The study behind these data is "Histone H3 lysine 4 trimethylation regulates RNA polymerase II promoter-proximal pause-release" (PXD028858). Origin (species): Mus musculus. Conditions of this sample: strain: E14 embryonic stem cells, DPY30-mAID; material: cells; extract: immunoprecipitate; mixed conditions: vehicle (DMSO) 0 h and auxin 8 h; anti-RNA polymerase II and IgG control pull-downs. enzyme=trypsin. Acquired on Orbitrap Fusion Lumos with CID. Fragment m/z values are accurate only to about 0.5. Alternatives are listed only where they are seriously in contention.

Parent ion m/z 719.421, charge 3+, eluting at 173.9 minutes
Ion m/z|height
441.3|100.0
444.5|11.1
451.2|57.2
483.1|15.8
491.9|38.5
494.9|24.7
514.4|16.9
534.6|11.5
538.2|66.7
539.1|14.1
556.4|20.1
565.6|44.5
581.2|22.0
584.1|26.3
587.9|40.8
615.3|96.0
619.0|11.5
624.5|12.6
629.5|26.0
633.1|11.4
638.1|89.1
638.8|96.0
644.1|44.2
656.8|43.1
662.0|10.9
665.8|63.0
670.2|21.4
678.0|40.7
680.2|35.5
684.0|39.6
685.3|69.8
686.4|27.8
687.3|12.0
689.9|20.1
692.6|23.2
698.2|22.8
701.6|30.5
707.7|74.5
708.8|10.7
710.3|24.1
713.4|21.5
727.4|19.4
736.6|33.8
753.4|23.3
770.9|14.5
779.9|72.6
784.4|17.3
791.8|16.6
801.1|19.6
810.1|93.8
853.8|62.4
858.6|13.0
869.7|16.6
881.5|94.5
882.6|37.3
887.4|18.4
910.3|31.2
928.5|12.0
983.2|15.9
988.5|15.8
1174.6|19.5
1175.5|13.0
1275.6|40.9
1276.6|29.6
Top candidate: (+304.21)-VLEQLTGQ(+0.98)TPVFSK(+304.21) (high)
Modifications: a TMTpro tag on the N-terminus, deamidation on Q8 and a TMTpro tag on K14
Formula: C86[13C]14H164N18[15N]4O29
Calculated monoisotopic mass: 2155.2386 Da
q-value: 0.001
Measured neutral mass: 2155.241 Da
Order not fixed by the main ion series: V1-L5
Annotated peaks: 441.3 y5^2, 638.8 b9^2, 881.5 y5, 810.1 b12^2, 685.3 y3, 538.2 y2, 853.8 b13^2, 451.2 y1, 1275.6 b9, 587.9 b8^2, 678.0 b10-18^2, 491.9 y6^2, 882.6 y5+i, 736.6 b11^2, 1276.6 b9+i, 686.4 y3+i, 713.4 precursor-18^3, 556.4 y7^2, 801.1 b12-18^2, 1174.6 b8, 727.4 b11-18^2, 887.4 b5, 784.4 y4, 514.4 b7-18^2, 988.5 b6, 539.1 y2+i, 1175.5 b8+i